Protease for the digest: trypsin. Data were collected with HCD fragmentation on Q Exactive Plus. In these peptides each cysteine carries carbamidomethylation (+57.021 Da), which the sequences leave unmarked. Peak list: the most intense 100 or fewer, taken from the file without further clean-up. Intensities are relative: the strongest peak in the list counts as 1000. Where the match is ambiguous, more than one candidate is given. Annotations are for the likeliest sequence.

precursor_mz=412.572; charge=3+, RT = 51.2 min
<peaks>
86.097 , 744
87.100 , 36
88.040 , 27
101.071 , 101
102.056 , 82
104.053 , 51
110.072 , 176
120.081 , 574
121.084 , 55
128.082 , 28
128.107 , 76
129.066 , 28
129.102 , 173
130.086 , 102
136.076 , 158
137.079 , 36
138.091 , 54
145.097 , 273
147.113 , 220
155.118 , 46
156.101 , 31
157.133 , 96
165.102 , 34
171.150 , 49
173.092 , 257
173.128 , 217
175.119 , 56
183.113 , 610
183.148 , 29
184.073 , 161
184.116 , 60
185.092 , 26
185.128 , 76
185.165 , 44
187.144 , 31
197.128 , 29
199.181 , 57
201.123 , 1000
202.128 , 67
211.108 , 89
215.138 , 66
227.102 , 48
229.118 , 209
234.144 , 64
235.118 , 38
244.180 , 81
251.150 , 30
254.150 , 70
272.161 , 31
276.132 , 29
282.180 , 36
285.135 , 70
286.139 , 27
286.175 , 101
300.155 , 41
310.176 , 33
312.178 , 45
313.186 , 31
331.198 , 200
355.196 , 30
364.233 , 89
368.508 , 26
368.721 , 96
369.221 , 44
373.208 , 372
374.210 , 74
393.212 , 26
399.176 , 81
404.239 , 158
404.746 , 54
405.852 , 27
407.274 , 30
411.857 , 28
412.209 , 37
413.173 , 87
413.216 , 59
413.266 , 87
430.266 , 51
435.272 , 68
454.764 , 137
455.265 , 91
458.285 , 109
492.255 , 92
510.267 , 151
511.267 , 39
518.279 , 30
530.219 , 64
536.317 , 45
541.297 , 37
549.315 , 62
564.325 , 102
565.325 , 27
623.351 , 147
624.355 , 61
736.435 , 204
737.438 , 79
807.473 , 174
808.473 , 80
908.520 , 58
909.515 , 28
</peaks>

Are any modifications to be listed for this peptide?
No, nothing to report.

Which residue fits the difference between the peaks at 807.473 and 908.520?
With a residue mass of 101.048, threonine (T) matches the gap of 101.047.

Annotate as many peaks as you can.
86.097 Imm-L/I
87.100 Imm-L/I M+1
102.056 a1
110.072 Imm-H
129.102 y1-H2O
130.086 y1-NH3
145.097 internal TA-CO
147.113 y1
157.133 internal AL-CO
173.092 internal TA
185.128 internal AL
201.123 a2
202.128 a2 M+1
211.108 b2-H2O
227.102 internal PE
229.118 b2
235.118 internal HP
251.150 internal LH
254.150 internal VTA-H2O
272.161 internal VTA
286.175 internal TAL
310.176 b3-H2O
312.178 y5++
355.196 y3-H2O
364.233 internal LLH
368.721 y6++
369.221 y6++ M+1
373.208 y3
374.210 y3 M+1
404.239 y7++
435.272 internal ALLH
454.764 y8++
455.265 y8++ M+1
492.255 y4-H2O
510.267 y4
511.267 y4 M+1
623.351 y5
624.355 y5 M+1
736.435 y6
737.438 y6 M+1
807.473 y7
808.473 y7 M+1
908.520 y8
909.515 y8 M+1

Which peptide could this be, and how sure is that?
1) EVVTALLHPEK: very high

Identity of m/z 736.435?
At m/z 736.435 the ion is y6, which denotes the last 6 residues (LLHPEK), charge 1+.

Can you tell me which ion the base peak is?
At m/z 201.123 the ion is a2, which denotes the first 2 residues (EV), charge 1+, minus CO.

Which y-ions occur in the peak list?
y1, y3, y4, y5, y6, y7 and y8.

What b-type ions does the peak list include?
b2.